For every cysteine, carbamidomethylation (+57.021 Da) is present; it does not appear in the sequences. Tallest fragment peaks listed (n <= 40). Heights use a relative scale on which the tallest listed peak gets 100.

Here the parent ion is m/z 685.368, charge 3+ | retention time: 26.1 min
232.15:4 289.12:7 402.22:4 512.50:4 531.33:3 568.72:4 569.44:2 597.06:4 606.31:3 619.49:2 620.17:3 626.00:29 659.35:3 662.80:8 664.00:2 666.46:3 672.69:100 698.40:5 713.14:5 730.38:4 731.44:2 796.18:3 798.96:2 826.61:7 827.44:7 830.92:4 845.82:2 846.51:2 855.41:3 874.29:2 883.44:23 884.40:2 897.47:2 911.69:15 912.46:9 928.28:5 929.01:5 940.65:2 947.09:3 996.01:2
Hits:
- VVIADLNEAAGSALAQELGGR: strong, 90%
Share of listed intensity explained: 28% | Source protein: Oxidoreductase (R38712_01025, A0ABN9HWC3) | Protein positions: 32-52 | Observed mass: 2053.082 Da | Order taken from the database: V1-A13
Ions assigned:
232.15 4 y2+
289.12 7 y3+
402.22 4 y4+
512.50 4 ?
531.33 3 y5+
568.72 4 ?
569.44 2 ?
597.06 4 ?
606.31 3 b13++
619.49 2 ?
620.17 3 ?
626.00 29 ?
659.35 3 y6+
662.80 8 b14++
664.00 2 ?
666.46 3 ?
672.69 100 ?
698.40 5 b15++
713.14 5 ?
730.38 4 y7+
731.44 2 y7+ isotope
796.18 3 ?
798.96 2 ?
826.61 7 ?
827.44 7 ?
830.92 4 ?
845.82 2 ?
846.51 2 ?
855.41 3 ?
874.29 2 ?
883.44 23 b18++
884.40 2 ?
897.47 2 ?
911.69 15 b19++
912.46 9 ?
928.28 5 ?
929.01 5 ?
940.65 2 b20++
947.09 3 ?
996.01 2 ?

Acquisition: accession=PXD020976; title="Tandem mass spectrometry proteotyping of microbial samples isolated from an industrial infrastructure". The proteins had been digested by trypsin. Instrument used: LTQ Orbitrap. Fragment m/z values are accurate only to about 0.5.